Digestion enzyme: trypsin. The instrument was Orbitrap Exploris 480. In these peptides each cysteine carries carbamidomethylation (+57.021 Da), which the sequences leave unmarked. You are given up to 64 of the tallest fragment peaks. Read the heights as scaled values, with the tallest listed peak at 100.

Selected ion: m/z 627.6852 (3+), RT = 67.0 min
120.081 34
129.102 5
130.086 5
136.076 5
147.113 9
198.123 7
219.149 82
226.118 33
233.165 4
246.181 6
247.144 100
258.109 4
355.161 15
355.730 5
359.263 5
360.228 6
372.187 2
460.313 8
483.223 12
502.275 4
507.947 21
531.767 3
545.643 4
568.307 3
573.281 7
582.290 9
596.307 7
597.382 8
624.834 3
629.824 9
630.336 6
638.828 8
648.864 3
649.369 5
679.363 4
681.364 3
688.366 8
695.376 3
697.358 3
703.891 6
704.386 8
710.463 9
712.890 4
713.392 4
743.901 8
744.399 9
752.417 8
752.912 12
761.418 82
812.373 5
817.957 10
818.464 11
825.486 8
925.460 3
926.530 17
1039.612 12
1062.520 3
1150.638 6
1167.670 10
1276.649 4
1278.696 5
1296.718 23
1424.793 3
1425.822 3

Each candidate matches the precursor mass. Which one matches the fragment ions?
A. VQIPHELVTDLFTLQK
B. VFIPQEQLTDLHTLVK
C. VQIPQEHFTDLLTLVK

Answer: B, VFIPQEQLTDLHTLVK. Matches among the b and y ions: 2 for A, 17 for B and 5 for C.

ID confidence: high
Fragment assignments:
120.081  Imm-F
129.102  y1-H2O
130.086  y1-NH3
147.113  y1
198.123  internal-PQ-CO
219.149  a2
226.118  internal-PQ
246.181  y2
247.144  b2
258.109  internal-QE
355.161  internal-PQE
355.730  y6^2
359.263  y3
360.228  b3
460.313  y4
483.223  internal-PQEQ
507.947  y13^3
545.643  y14^3
568.307  b5-NH3
596.307  internal-PQEQL
648.864  y11^2
697.358  b6-NH3
703.891  y12-H2O^2
704.386  y12-H2O^2 13C
710.463  y6
712.890  y12^2
713.392  y12^2 13C
752.417  y13-H2O^2
752.912  y13-NH3^2
761.418  y13^2
817.957  y14^2
818.464  y14^2 13C
825.486  y7
926.530  y8
1039.612  y9
1150.638  y10-NH3
1167.670  y10
1278.696  y11-H2O
1296.718  y11